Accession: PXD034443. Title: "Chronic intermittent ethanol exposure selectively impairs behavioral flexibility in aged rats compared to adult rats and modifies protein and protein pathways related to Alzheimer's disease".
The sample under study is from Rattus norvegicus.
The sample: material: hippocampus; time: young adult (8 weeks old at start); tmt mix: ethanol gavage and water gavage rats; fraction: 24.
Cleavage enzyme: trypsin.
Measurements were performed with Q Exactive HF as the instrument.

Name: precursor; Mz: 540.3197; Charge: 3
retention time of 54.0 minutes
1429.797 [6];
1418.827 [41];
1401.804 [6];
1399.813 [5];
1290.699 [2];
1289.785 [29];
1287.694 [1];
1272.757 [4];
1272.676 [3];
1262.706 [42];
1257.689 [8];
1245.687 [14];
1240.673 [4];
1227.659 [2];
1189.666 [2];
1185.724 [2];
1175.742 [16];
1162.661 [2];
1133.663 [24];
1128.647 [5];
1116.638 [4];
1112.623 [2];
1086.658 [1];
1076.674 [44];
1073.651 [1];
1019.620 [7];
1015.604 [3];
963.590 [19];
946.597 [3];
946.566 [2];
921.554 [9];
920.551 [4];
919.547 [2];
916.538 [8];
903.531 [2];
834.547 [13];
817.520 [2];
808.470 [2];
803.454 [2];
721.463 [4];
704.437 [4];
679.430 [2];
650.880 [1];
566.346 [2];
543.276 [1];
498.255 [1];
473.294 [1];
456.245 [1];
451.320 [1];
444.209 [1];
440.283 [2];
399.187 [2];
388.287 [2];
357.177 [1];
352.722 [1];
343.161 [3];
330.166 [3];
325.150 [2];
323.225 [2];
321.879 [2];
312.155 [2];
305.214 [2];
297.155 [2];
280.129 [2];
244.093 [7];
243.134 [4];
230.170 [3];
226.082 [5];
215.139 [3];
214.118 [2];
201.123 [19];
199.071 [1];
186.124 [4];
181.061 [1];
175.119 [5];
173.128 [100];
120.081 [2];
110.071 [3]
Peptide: SLENVLEINK[+304.2071]R
ID confidence: very strong
Formula: C64[13C]7H124N18[15N]2O22 | Precursor mass error: -0.1 ppm | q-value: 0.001
Peak annotations:
mz,ion
173.13,a(2)
175.12,y(1)
186.12,int. NV-CO
201.12,b(2)
214.12,int. NV
215.14,int. LE-CO
226.08,int. EN-H2O
243.13,int. LE
244.09,int. EN
305.21,tag ion
312.16,b(3)-H2O
325.15,int. ENV-H2O
330.17,b(3)
343.16,int. ENV
352.72,y(3)-NH3^2
357.18,int. LEN
444.21,b(4)
456.25,int. LENV
473.29,y(5)-H2O^2
543.28,b(5)
704.44,y(3)-NH3
721.46,y(3)
817.52,y(4)-NH3
834.55,y(4)
946.57,y(5)-NH3
963.59,y(5)
1076.67,y(6)
1175.74,y(7)
1272.76,y(8)-NH3
1289.79,y(8)
1401.80,y(9)-NH3
1418.83,y(9)